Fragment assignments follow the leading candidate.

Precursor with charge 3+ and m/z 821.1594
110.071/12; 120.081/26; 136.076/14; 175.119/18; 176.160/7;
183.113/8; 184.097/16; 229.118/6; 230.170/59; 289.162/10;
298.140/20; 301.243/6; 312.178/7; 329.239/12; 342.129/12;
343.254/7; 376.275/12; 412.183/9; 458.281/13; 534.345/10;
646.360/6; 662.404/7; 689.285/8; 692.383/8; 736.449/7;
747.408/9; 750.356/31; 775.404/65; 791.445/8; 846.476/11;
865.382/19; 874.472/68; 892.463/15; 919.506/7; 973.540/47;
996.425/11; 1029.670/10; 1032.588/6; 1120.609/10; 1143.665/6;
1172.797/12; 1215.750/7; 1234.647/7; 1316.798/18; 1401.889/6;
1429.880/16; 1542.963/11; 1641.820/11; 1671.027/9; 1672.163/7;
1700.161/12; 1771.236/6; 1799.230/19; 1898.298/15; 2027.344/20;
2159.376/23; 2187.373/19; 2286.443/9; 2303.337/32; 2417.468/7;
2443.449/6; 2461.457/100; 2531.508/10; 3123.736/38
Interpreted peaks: 376.28 (y1 +K[TMT6plex]) | 534.35 (y3 +GT) | 662.40 (y4 +Q) | 791.45 (y5 +E) | 919.51 (y6 +Q) | 1032.59 (y7 +L) | 329.24 (b1 +[TMT6plex]-V) | 1029.67 (b5) | 1215.75 (b6 +W) | 1316.80 (b7 +T) | 1429.88 (b8 +L) | 1542.96 (b9 +L) | 1671.03 (b10 +Q) | 301.24 (a1) | 1401.89 (a8) | 2461.46 (prec) | 230.17 (intact tag)
Proposed peptide: [TMT6plex]-VLETK[TMT6plex]WTLLQEQGTK[TMT6plex]
Match confidence: 90%
Molecular formula: C104[13C]12H192N23[15N]3O31; Precursor error: +0.1 ppm; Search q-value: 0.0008; Source protein: Keratin, type II cytoskeletal 6A (KRT6A, P02538); Neutral mass: 2460.456 Da

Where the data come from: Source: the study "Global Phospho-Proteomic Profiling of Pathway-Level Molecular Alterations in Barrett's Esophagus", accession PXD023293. The specimen is from Homo sapiens. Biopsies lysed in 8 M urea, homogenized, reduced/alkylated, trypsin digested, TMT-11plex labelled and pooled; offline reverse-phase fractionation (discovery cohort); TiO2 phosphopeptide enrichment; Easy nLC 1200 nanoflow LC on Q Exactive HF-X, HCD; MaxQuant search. Sample conditions: material: esophageal biopsy; multiplexed: Barrett's esophagus, paired adjacent normal and non-Barrett's control biopsies. Protease: trypsin. Measured on Q Exactive HF-X. Fragment peaks have been charge-reduced to 1+ wherever their charge could be determined.